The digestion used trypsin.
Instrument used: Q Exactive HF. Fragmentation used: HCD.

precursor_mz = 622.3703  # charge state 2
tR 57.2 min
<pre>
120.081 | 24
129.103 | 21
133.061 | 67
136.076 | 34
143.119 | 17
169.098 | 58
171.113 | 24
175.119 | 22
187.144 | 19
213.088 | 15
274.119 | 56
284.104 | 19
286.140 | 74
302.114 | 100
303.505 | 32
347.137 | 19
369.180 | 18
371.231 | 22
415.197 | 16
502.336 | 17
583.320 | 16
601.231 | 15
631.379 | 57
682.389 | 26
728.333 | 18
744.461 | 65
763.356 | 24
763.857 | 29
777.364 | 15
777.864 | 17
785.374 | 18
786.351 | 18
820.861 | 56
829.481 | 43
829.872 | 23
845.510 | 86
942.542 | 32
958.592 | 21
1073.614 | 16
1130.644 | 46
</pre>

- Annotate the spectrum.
  m/z 143.119: a2
m/z 171.113: b2
m/z 175.119: y1
m/z 286.140: b3
m/z 502.336: y4
m/z 631.379: y5
m/z 744.461: y6
m/z 845.510: y7
m/z 958.592: y8
m/z 1073.614: y9
m/z 1130.644: y10

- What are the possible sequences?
  IGDLTIELITR
P(correct): 95%
Could also be: none in contention

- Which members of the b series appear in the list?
  b2 and b3.

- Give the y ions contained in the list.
  y1, y4, y5, y6, y7, y8, y9 and y10.